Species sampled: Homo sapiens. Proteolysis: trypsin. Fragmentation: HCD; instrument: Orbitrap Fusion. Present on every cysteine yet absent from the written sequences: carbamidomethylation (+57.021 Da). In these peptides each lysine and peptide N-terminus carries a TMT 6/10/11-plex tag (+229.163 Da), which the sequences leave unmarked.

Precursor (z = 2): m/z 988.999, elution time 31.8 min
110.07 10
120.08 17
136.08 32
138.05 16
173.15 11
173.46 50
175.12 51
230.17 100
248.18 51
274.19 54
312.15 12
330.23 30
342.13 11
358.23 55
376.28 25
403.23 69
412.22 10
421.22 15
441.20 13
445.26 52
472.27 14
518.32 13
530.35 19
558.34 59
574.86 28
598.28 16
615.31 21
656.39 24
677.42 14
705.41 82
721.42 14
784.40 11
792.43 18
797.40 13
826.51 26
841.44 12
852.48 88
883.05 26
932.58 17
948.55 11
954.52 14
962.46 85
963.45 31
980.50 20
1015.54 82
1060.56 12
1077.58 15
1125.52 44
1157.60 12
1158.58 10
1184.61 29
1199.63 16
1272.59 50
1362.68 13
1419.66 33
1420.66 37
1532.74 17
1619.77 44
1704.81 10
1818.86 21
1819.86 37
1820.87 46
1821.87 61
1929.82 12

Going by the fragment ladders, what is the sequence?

The neutral mass is 1975.983 Da for the 2+ precursor at m/z 988.999.

y series (read from the C-terminus; start 19.018, water plus a proton):
y1 175.12: +156.10 = R
y2 274.19: +99.07 = V
y3 403.23: +129.04 = E
y5 615.31: +212.08 = maybe D + P; order not shown
y? 962.46: +347.15 = a gap, left open
y? 1125.52: +163.06 = Y
y? 1272.59: +147.07 = F
y? 1419.66: +147.07 = F
y? 1532.74: +113.08 = L/I
y? 1619.77: +87.03 = S
Delta (MH+ - last y): 357.22 = Q with the terminal +229.16

The b ions, taken from the N-terminus, build up from a proton (1.007):
b1 358.23: +357.22 = Q with the terminal +229.16
b2 445.26: +87.03 = S
b3 558.34: +113.08 = L/I
b4 705.41: +147.07 = F
b5 852.48: +147.07 = F
b6 1015.54: +163.06 = Y
b8 1199.63: +184.09 = maybe P + S; order not shown
b9 1362.68: +163.05 = Y

What the steps support is QSLFFY{184.09}Y{212.08}EVR; they leave the rest open. L stands for leucine or isoleucine, which have the same mass.

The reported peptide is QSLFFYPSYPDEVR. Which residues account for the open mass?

- PS: calculated 184.085, observed 184.09
- PD: calculated 212.080, observed 212.08
Its calculated mass is 1975.988 Da, and the precursor gives 1975.983.

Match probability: 0.99
Assigned peaks: 175.12 -> y1; 274.19 -> y2; 403.23 -> y3; 615.31 -> y5; 962.46 -> y8; 1125.52 -> y9; 1272.59 -> y10; 1419.66 -> y11; 1532.74 -> y12; 1619.77 -> y13; 358.23 -> b1; 445.26 -> b2; 558.34 -> b3; 705.41 -> b4; 852.48 -> b5; 1015.54 -> b6; 1199.63 -> b8; 1362.68 -> b9; 598.28 -> y5-NH3; 330.23 -> a1; 530.35 -> a3; 677.42 -> a4; 980.50 -> p-NH3++; 342.13 -> internal PDE; 441.20 -> internal PDEV; 120.08 -> imm. F; 136.08 -> imm. Y; 230.17 -> tag ion; 1420.66 -> y11 M+1